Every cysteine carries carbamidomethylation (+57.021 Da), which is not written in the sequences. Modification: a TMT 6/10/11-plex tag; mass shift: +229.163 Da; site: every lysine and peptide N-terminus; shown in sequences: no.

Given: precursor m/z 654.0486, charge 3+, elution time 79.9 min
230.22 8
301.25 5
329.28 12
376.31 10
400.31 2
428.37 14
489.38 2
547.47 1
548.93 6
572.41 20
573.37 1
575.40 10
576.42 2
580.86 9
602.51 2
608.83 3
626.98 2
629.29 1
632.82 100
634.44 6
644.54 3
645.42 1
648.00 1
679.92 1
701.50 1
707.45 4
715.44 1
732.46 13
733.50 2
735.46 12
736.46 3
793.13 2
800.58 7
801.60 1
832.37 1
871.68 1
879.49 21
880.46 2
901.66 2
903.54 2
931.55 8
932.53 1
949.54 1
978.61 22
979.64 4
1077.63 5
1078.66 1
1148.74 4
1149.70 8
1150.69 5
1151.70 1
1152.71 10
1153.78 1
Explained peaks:
y1 +K	376.31
y5	800.58
y9²⁺	634.44
y11²⁺ +SD	735.46
b8²⁺	580.86
b6-NH3	931.55
y5 13C	801.60
b6-NH3 13C	932.53
Likeliest peptide: M[Oxidation]NSDRVPDVVLIK, probability 99%
PTMs: oxidation on M1 | Monoisotopic mass: 1959.1229 Da | Precursor mass error: +0.6 ppm | Share of listed intensity explained: 15% | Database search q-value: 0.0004 | From protein: 60S ribosomal export protein NMD3 (NMD3, Q96D46) | Protein positions: 393-405 | Species: Homo sapiens | Precursor neutral mass: 1959.124 Da | Order not shown by the fragments: M1-N2, S3-D4, R5-D8, V9-I12

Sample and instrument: The specimen is from Homo sapiens. Recorded for this sample: fraction: 5. Proteins were proteolysed with trypsin. Mass spectrometer: Orbitrap Fusion Lumos. Fragmentation method: CID. Fragment masses are of low resolution, good to about 0.5 m/z.